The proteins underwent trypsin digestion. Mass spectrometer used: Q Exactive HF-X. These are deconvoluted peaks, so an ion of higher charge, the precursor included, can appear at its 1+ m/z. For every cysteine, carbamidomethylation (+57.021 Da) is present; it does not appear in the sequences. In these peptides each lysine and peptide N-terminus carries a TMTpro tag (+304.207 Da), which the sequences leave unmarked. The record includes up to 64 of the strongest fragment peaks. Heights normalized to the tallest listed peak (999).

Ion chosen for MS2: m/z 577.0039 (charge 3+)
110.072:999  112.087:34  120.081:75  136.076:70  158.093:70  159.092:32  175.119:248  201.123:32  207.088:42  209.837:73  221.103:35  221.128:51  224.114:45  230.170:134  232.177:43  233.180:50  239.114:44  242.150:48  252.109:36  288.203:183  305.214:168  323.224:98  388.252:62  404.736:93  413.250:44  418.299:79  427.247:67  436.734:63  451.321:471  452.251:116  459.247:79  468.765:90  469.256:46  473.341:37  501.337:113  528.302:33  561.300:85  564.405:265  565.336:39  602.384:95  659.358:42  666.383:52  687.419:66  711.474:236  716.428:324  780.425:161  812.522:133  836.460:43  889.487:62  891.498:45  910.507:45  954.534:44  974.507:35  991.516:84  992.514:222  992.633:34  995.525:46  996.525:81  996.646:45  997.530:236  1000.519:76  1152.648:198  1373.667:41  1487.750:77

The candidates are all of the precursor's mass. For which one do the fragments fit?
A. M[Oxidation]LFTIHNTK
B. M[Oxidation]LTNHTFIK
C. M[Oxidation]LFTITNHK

B, peptide M[Oxidation]LTNHTFIK.

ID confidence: 99%
Peaks accounted for: 110.072 [H immonium], 451.321 [y1+], 716.428 [b4-CH4SO+], 564.405 [y2+], 711.474 [y3+], 305.214 [whole tag], 780.425 [b4+], 812.522 [y4+], 452.251 [b1+], 501.337 [b2-CH4SO+], 602.384 [b3-CH4SO+], 459.247 [b5++], 1000.519 [b6-H2O+], 120.081 [F immonium], 666.383 [b3+], 954.534 [b6-CH4SO+], 565.336 [b2+]